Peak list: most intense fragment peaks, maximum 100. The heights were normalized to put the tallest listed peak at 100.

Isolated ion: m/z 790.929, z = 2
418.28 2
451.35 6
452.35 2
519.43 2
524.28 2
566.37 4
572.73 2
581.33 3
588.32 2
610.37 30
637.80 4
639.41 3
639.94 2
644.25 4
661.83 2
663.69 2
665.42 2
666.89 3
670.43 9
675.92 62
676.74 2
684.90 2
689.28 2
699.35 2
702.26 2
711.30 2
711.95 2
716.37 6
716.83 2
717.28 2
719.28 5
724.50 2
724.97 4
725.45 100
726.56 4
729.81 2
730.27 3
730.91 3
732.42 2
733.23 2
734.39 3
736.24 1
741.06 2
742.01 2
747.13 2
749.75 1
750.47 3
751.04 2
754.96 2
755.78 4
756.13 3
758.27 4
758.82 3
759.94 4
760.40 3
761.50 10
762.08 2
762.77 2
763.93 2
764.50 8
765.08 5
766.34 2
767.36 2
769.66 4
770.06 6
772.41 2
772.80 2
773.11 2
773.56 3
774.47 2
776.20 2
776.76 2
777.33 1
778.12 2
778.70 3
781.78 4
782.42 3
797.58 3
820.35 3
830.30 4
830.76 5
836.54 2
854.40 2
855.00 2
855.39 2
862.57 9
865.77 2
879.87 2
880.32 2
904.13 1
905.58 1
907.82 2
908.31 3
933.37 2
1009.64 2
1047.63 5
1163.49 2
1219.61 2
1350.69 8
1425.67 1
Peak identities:
- y7+, 719.28
- y8+ +T, 820.35
- b1+ +[+304.2071]-L, 418.28
- b4+ +TEI, 761.50
- b5+ +T, 862.57
- b7+ +GQ, 1047.63
- b10+ +DGM, 1350.69
- y6-H2O+, 644.25
- y7-NH3+, 702.26
Match: [+304.2071]-LTEITGQDGMVL, 0.90
Modifications: a TMTpro tag on the N-terminus; Explained intensity: 10%; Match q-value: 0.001; Species: Streptomyces formicae; Precursor neutral mass: 1579.843 Da; Stretches of unproven order: T2-I4, G6-Q7, D8-M10, V11-L12

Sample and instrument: Source species: Streptomyces formicae. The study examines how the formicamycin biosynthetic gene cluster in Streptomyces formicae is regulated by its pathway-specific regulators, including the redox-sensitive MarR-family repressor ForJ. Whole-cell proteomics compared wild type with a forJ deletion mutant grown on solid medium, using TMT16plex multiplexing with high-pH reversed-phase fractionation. The sample: material: whole-cell biomass; medium: SFM agar; time: 5 days growth. Protease for the digest: trypsin. Spectra were acquired by CID fragmentation; the instrument was Orbitrap Eclipse. MS2 resolution: low (0.5 m/z tolerance).